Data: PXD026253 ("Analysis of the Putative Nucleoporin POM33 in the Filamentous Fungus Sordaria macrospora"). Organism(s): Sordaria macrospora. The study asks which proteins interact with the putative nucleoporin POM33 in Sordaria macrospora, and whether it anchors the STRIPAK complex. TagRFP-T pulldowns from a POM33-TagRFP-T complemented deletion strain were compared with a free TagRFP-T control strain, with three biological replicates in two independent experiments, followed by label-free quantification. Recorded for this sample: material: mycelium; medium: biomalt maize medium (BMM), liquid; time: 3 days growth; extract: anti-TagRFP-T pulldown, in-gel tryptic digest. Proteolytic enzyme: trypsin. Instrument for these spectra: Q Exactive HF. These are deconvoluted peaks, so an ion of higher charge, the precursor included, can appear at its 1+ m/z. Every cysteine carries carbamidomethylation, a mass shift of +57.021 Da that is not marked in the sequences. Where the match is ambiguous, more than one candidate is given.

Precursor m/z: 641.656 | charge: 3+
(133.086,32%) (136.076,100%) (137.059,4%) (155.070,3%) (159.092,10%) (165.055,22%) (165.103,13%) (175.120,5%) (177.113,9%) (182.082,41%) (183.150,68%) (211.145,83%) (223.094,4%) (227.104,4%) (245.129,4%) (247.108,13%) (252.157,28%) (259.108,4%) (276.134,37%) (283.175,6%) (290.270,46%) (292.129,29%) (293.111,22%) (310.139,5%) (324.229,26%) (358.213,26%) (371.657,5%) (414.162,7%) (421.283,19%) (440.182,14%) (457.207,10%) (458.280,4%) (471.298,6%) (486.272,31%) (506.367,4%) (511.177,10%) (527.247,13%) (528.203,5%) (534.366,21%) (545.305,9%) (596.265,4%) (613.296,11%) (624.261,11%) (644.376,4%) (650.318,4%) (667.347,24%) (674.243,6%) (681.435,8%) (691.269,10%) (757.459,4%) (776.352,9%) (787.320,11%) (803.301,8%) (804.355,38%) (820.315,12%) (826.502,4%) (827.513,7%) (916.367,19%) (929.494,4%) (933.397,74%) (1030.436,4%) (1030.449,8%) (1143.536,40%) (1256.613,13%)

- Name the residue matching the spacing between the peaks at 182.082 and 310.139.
  Gap of 128.057 observed, consistent with residue mass 128.059 for glutamine (Q).

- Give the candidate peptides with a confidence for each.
  * LPSDNNYEPLLPIFQY: secure

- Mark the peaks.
  136.076 (imm(Y)), 182.082 (y1), 183.150 (a2), 211.145 (b2), 227.104 (internal EP), 276.134 (internal FQ), 292.129 (y2-H2O), 293.111 (y2-NH3), 310.139 (y2), 324.229 (internal PLL), 358.213 (internal PIF), 414.162 (internal PSDN), 421.283 (internal PLLP), 440.182 (y3-NH3), 457.207 (y3), 471.298 (internal LPIF), 486.272 (internal PIFQ), 527.247 (b5), 528.203 (internal PSDNN), 534.366 (internal PLLPI), 624.261 (b6-NH3), 650.318 (y5-NH3), 667.347 (y5), 681.435 (internal PLLPIF), 691.269 (internal PSDNNY), 787.320 (b7-NH3), 804.355 (b7), 916.367 (b8-NH3), 933.397 (b8), 1030.449 (b9), 1143.536 (b10), 1256.613 (b11)

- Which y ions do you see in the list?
  y1, y2, y3 and y5.

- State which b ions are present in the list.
  b2, b5, b7, b8, b9, b10 and b11.

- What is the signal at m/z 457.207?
  m/z 457.207 corresponds to y3, i.e. the last 3 residues (FQY), charge 1+.

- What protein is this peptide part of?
  Uncharacterized protein (SMACR_05372, A0A8S8ZPP8), residues 341 to 356.